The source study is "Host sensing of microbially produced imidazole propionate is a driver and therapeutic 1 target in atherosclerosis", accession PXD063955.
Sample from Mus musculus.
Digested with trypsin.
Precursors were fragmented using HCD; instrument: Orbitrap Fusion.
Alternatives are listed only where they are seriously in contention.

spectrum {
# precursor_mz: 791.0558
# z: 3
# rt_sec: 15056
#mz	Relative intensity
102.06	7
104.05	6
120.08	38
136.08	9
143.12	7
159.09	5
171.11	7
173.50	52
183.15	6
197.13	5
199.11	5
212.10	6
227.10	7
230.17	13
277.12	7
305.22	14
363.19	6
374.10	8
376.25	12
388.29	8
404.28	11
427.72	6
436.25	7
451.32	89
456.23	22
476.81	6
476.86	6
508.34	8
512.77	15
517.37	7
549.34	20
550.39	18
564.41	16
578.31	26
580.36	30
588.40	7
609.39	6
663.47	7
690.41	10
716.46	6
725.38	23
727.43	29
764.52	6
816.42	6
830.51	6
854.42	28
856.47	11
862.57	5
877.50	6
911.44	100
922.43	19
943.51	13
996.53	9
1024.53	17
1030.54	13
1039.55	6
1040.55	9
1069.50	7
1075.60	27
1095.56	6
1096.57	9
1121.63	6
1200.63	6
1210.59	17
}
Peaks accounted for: 451.32 y1 +K(+304.21), 580.36 y2 +E, 727.43 y3 +F, 856.47 y4 +E, 943.51 y5 +S, 1030.54 y6 +S, 376.25 b1 +(+304.21)-A, 578.31 b3 +SD, 725.38 b4 +F, 854.42 b5 +E, 911.44 b6 +G, 1024.53 b7 +I, 1095.56 b8 +A, 1210.59 b9 +D, 996.53 a7, 143.12 internal-GI-CO, 171.11 internal-GI, 277.12 internal-FE, 102.06 immonium E, 104.05 immonium M, 120.08 immonium F, 305.22 tag ion
Possible peptides:
1. (+304.21)-ASDFEGIADMSSEFEK(+304.21) - 99%
Chemical formula: C91[13C]14H161N19[15N]4O36S
Calculated mass: 2370.1546 Da
Share of listed intensity explained: 54%
Species: Mus musculus